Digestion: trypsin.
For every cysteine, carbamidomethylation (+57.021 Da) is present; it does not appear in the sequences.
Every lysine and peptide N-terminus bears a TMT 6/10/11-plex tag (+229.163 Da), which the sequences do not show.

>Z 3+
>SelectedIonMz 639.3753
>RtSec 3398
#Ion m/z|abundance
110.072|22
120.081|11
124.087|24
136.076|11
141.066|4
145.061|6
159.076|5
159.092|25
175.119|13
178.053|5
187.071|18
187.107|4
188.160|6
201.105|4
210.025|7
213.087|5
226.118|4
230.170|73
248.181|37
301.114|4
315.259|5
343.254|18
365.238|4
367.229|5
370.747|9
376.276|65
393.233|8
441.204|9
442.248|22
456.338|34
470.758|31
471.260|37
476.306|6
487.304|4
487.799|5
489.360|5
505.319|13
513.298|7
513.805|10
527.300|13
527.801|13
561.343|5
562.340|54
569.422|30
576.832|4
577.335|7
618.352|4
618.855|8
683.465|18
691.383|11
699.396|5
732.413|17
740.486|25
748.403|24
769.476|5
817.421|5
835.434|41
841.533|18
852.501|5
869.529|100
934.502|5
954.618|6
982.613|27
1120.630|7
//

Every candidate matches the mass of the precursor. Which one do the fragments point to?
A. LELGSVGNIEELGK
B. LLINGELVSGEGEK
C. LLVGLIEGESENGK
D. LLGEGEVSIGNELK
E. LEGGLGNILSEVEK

It is B, LLINGELVSGEGEK.

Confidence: high, 99%
Peak annotations:
145.06,SG internal
159.08,GE-CO internal
187.07,GE internal
187.11,VS internal
230.17,cleaved tag
301.11,NGE internal
315.26,a1
343.25,b1
376.28,y1
456.34,b2
487.30,y2-H2O
505.32,y2
562.34,y3
569.42,b3
683.47,b4
691.38,y4
740.49,b5
748.40,y5
817.42,y6-H2O
835.43,y6
841.53,a6
852.50,b6-NH3
869.53,b6
934.50,y7
954.62,a7
982.61,b7